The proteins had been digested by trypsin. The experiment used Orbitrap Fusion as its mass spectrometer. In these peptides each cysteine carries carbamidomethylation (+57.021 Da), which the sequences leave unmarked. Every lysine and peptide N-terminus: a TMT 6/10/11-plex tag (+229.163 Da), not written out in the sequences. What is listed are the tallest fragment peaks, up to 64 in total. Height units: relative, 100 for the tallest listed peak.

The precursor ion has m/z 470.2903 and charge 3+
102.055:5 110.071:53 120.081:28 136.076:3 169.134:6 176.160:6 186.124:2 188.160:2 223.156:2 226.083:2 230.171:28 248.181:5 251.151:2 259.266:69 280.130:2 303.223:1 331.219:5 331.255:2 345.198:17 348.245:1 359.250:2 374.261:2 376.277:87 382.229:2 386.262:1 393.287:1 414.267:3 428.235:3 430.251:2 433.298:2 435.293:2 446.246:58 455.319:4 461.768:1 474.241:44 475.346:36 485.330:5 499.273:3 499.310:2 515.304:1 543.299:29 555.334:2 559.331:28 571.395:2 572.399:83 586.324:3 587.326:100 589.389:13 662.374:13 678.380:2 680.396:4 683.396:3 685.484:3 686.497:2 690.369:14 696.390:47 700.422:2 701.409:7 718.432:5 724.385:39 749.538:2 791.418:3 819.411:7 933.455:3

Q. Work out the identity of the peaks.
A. Imm-E at 102.055, Imm-H at 110.071, internal LH-28 at 223.156, whole tag at 230.171, internal LH at 251.151, b1 at 345.198, y1-17 at 359.250, y1 at 376.277, a2 at 446.246, b2 at 474.241, y2 at 475.346, a3 at 559.331, y3 at 572.399, b3 at 587.326, y4 at 685.484, a4 at 696.390, b4 at 724.385

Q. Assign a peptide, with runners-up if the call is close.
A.
1. N[Deamidated]ELHIPVK (high, 99%)

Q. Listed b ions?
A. b1, b2, b3 and b4.

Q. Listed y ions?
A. y1, y2, y3 and y4.

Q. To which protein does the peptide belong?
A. Signal recognition particle receptor FtsY (ftsY, P51835), residues 289 to 296.

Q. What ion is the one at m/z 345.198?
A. That peak, m/z 345.198, is b1: the first residue (N), charge 1+.